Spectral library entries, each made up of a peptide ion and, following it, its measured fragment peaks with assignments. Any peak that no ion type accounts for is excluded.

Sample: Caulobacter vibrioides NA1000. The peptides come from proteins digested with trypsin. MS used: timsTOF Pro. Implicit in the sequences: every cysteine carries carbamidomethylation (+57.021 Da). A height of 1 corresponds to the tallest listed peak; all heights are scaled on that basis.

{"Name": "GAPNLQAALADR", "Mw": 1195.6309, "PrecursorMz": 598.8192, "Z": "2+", "ions": [[290.1411,0.07,"y2"],[340.1677,0.05,"b4"],[344.1512,0.08,"y3-NH3"],[453.2474,0.16,"b5"],[474.2620,0.08,"y4"],[526.2717,0.06,"y10-NH3++"],[545.3022,0.23,"y5"],[563.2964,0.05,"b6-H2O"],[570.3085,0.06,"y11++"],[581.3034,0.08,"b6"],[590.3094,0.12,"p-NH3++"],[616.3381,0.11,"y6"],[744.3959,0.18,"y7"],[857.4855,0.25,"y8"],[971.5323,0.07,"y9"],[1068.5818,1.00,"y10"]]}
Certainty: 0.99

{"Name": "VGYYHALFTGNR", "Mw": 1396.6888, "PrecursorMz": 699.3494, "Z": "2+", "ions": [[320.1575,0.02,"b3"],[447.2283,0.05,"y4"],[458.2391,0.02,"y8++"],[483.2178,0.01,"b4"],[521.2145,0.02,"GYYH internal"],[592.2892,0.03,"a5"],[594.2996,0.07,"y5"],[620.2766,0.03,"b5"],[691.3218,0.06,"b6"],[707.3861,0.07,"y6"],[778.4194,0.13,"y7"],[804.4042,0.04,"b7"],[915.4778,0.04,"y8"],[1078.5391,0.08,"y9"],[1241.5962,0.11,"y10"],[1298.6224,0.08,"y11"],[1397.6947,1.00,"p"]]}
Certainty: 0.99

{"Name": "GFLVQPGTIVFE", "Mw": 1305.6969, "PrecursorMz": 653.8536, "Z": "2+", "ions": [[277.1172,0.07,"y2-H2O"],[295.1274,0.55,"y2"],[318.1783,0.30,"b3"],[369.2117,0.17,"PGTI internal"],[394.1970,0.07,"y3"],[417.2451,0.07,"b4"],[468.2814,0.46,"PGTIV internal"],[488.2845,0.05,"FLVQ internal"],[517.3105,0.14,"a5"],[528.2756,0.05,"b5-NH3"],[545.3005,0.09,"b5"],[615.3458,0.16,"PGTIVF internal"],[642.3578,0.11,"b6"],[762.3973,1.00,"y7"],[800.4228,0.05,"b8"],[872.4448,0.08,"y8-H2O"],[895.5026,0.11,"b9-H2O"],[913.5084,0.10,"b9"],[1012.5782,0.16,"b10"]]}
Certainty: 0.99